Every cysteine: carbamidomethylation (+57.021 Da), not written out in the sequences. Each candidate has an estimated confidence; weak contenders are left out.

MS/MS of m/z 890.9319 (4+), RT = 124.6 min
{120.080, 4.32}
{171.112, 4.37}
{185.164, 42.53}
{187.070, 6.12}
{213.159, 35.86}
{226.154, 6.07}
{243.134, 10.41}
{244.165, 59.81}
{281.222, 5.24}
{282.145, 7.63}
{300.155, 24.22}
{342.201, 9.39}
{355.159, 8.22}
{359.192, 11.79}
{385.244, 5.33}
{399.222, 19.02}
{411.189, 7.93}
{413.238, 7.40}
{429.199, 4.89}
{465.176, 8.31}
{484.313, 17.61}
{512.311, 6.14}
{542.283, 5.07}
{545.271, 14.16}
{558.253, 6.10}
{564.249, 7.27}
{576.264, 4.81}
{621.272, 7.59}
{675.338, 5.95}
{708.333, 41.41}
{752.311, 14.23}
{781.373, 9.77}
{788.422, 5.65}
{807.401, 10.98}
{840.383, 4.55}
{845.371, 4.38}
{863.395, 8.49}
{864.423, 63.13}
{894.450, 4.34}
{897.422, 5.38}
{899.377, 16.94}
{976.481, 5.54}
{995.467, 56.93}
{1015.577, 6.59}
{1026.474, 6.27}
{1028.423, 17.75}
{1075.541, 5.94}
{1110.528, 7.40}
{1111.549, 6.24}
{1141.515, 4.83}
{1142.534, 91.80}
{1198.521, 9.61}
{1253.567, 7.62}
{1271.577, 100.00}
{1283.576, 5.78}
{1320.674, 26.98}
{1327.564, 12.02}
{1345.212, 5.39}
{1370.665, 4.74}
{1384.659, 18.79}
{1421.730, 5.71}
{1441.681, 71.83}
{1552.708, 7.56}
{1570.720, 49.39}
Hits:
- [-17.0265]-QTAAQFGDFHVMVNNAGLGPTTPIDTITEEQFK, toss-up, 60%
Assignments: 708.33 -> b13²⁺; 1320.67 -> y11; 781.37 -> y6; 355.16 -> b4; 1110.53 -> y9; 1421.73 -> y12; 894.45 -> y7; 120.08 -> imm. F

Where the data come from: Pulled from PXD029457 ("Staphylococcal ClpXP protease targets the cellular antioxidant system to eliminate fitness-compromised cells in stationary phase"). The sample is from Staphylococcus aureus. The enzyme used for digestion was trypsin. For these measurements the instrument was Orbitrap Fusion Lumos.